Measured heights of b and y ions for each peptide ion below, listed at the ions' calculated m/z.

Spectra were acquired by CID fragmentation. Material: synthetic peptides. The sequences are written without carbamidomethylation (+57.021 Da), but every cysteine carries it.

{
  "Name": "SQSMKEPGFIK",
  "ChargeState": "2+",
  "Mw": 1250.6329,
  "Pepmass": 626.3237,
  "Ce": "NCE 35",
  "peaks": [[216.098, 17, "b2"], [260.197, 12, "y2"], [303.130, 10, "b3"], [346.158, 1, "b6++"], [407.265, 3, "y3"], [409.742, 3, "y7++"], [423.195, 1, "b8++"], [434.170, 5, "b4"], [464.287, 3, "y4"], [475.262, 4, "y8++"], [496.729, 5, "b9++"], [518.778, 70, "y9++"], [553.271, 5, "b10++"], [561.340, 100, "y5"], [562.265, 30, "b5"], [582.808, 7, "y10++"], [690.382, 35, "y6"], [691.308, 64, "b6"], [788.361, 2, "b7"], [818.477, 34, "y7"], [845.382, 3, "b8"], [949.518, 31, "y8"], [992.451, 29, "b9"], [1036.550, 64, "y9"], [1105.535, 37, "b10"]]
}

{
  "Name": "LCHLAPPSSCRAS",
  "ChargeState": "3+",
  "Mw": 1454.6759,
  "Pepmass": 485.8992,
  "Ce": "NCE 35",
  "peaks": [[167.098, 1, "y3++"], [177.087, 1, "y2"], [206.094, 1, "b3++"], [247.113, 1, "y4++"], [262.636, 1, "b4++"], [274.122, 2, "b2"], [290.629, 3, "y5++"], [298.155, 3, "b5++"], [333.188, 5, "y3"], [334.145, 1, "y6++"], [346.681, 17, "b6++"], [382.671, 3, "y7++"], [395.207, 10, "b7++"], [411.181, 1, "b3"], [431.198, 100, "y8++"], [438.723, 9, "b8++"], [466.716, 2, "y9++"], [482.239, 1, "b9++"], [493.219, 3, "y4"], [523.258, 1, "y10++"], [524.265, 2, "b4"], [562.255, 1, "b10++"], [580.251, 6, "y5"], [591.788, 1, "y11++"], [595.302, 59, "b5"], [640.305, 1, "b11++"], [667.283, 6, "y6"], [671.803, 1, "y12++"], [675.824, 3, "b12++"], [692.355, 3, "b6"], [764.336, 6, "y7"], [789.408, 1, "b7"], [861.388, 1, "y8"], [876.440, 1, "b8"], [932.425, 1, "y9"]]
}

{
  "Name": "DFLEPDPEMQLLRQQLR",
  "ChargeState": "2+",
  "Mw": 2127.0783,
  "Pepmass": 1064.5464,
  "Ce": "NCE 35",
  "peaks": [[376.187, 1, "b3"], [416.262, 1, "y3"], [505.229, 1, "b4"], [544.320, 1, "y4"], [593.348, 5, "y9++"], [602.282, 1, "b5"], [700.421, 1, "y5"], [706.396, 100, "y11++"], [717.309, 1, "b6"], [812.435, 10, "y13++"], [813.505, 2, "y6"], [814.362, 1, "b7"], [876.957, 1, "y14++"], [920.949, 1, "b15++"], [926.589, 1, "y7"], [933.499, 1, "y15++"], [943.404, 1, "b8"], [977.491, 1, "b16++"], [1007.033, 29, "y16++"], [1054.648, 1, "y8"], [1074.445, 1, "b9"], [1185.688, 1, "y9"], [1202.503, 1, "b10"], [1314.731, 1, "y10"], [1315.588, 1, "b11"], [1411.784, 1, "y11"], [1428.672, 1, "b12"], [1526.811, 1, "y12"], [1584.773, 1, "b13"], [1623.864, 1, "y13"], [1712.831, 1, "b14"], [1840.890, 1, "b15"], [1953.974, 1, "b16"]]
}

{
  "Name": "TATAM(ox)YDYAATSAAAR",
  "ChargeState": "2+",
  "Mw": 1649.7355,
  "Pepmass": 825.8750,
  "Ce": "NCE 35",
  "peaks": [[246.156, 5, "y2"], [274.140, 2, "b3"], [317.193, 14, "y3"], [345.177, 3, "b4"], [388.230, 14, "y4"], [441.227, 1, "y9++"], [475.262, 41, "y5"], [492.212, 7, "b5"], [498.741, 1, "y10++"], [576.310, 60, "y6"], [580.273, 3, "y11++"], [647.347, 78, "y7"], [653.790, 20, "y12++"], [655.276, 13, "b6"], [689.309, 16, "y13++"], [718.384, 82, "y8"], [739.833, 76, "y14++"], [770.303, 26, "b7"], [775.351, 5, "y15++"], [881.448, 60, "y9"], [933.366, 19, "b8"], [996.474, 78, "y10"], [1004.403, 25, "b9"], [1075.440, 15, "b10"], [1159.538, 100, "y11"], [1176.488, 11, "b11"], [1263.520, 3, "b12"], [1306.573, 48, "y12"], [1334.557, 3, "b13"], [1377.610, 15, "y13"], [1405.594, 7, "b14"], [1476.631, 5, "b15"], [1478.658, 4, "y14"]]
}

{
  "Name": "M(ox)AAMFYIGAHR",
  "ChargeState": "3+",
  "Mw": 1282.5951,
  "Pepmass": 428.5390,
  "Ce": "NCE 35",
  "peaks": [[156.593, 2, "y2++"], [175.119, 6, "y1"], [192.111, 2, "y3++"], [219.080, 9, "b2"], [220.622, 13, "y4++"], [277.164, 24, "y5++"], [290.117, 5, "b3"], [312.178, 10, "y2"], [358.696, 21, "y6++"], [383.215, 16, "y3"], [421.157, 9, "b4"], [432.230, 18, "y7++"], [440.236, 100, "y4"], [497.750, 34, "y8++"], [533.269, 84, "y9++"], [553.320, 21, "y5"], [555.249, 4, "b10++"], [568.787, 31, "y10++"], [716.384, 3, "y6"], [731.289, 40, "b6"], [844.373, 1, "b7"], [863.452, 1, "y7"], [901.395, 1, "b8"], [994.493, 1, "y8"]]
}

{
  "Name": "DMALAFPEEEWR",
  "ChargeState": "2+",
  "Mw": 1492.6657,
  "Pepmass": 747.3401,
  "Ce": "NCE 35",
  "peaks": [[247.075, 5, "b2"], [318.112, 14, "b3"], [361.198, 3, "y2"], [423.193, 1, "y6++"], [431.196, 12, "b4"], [490.241, 2, "y3"], [496.727, 1, "y7++"], [502.233, 32, "b5"], [532.246, 1, "y8++"], [588.788, 2, "y9++"], [619.283, 2, "y4"], [624.306, 6, "y10++"], [649.301, 56, "b6"], [689.827, 1, "y11++"], [845.379, 100, "y6"], [875.397, 1, "b8"], [992.447, 78, "y7"], [1004.439, 2, "b9"], [1063.484, 38, "y8"], [1133.482, 2, "b10"], [1176.568, 6, "y9"], [1247.605, 1, "y10"], [1319.561, 2, "b11"]]
}

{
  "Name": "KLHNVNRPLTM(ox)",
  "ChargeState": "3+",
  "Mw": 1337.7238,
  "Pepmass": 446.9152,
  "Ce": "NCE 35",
  "peaks": [[166.053, 28, "y1"], [190.126, 1, "b3++"], [242.186, 3, "b2"], [247.148, 6, "b4++"], [267.101, 10, "y2"], [296.682, 25, "b5++"], [317.173, 2, "y5++"], [353.703, 5, "b6++"], [374.195, 3, "y6++"], [379.245, 24, "b3"], [380.185, 9, "y3"], [423.729, 24, "y7++"], [431.754, 42, "b7++"], [477.238, 13, "y4"], [480.280, 5, "b8++"], [480.750, 7, "y8++"], [493.288, 9, "b4"], [536.822, 23, "b9++"], [549.280, 15, "y9++"], [587.346, 100, "b10++"], [592.357, 4, "b5"], [605.822, 50, "y10++"], [633.339, 8, "y5"], [706.399, 2, "b6"], [747.382, 28, "y6"], [846.450, 2, "y7"], [862.501, 1, "b7"], [959.553, 1, "b8"], [960.493, 1, "y8"], [1072.637, 1, "b9"]]
}

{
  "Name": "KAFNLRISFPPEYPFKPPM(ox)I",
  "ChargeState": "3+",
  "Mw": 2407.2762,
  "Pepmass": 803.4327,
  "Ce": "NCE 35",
  "peaks": [[231.129, 1, "b4++"], [279.137, 1, "y2"], [301.173, 1, "y5++"], [347.208, 1, "b3"], [365.722, 1, "b6++"], [376.190, 1, "y3"], [422.264, 1, "b7++"], [423.233, 8, "y7++"], [461.251, 1, "b4"], [465.780, 1, "b8++"], [473.243, 20, "y4"], [504.765, 4, "y8++"], [539.314, 7, "b9++"], [569.286, 1, "y9++"], [574.335, 2, "b5"], [587.840, 11, "b10++"], [601.338, 5, "y5"], [617.812, 3, "y10++"], [636.367, 4, "b11++"], [666.339, 65, "y11++"], [700.888, 15, "b12++"], [730.436, 4, "b6"], [739.873, 3, "y12++"], [748.406, 5, "y6"], [782.420, 100, "b13++"], [783.389, 8, "y13++"], [830.946, 2, "b14++"], [839.931, 1, "y14++"], [843.520, 2, "b7"], [845.459, 34, "y7"], [904.480, 6, "b15++"], [917.982, 4, "y15++"], [930.552, 3, "b8"], [968.528, 19, "b16++"], [974.524, 3, "y16++"], [1008.522, 12, "y8"], [1017.054, 2, "b17++"], [1031.545, 5, "y17++"], [1065.580, 1, "b18++"], [1077.620, 42, "b9"], [1105.079, 15, "y18++"], [1137.565, 2, "y9"], [1140.598, 24, "y19++"], [1174.673, 1, "b10"], [1234.618, 12, "y10"], [1271.726, 1, "b11"], [1331.670, 4, "y11"], [1400.769, 3, "b12"], [1478.739, 1, "y12"], [1563.832, 5, "b13"], [1565.771, 1, "y13"], [1807.953, 1, "b15"], [1936.048, 1, "b16"]]
}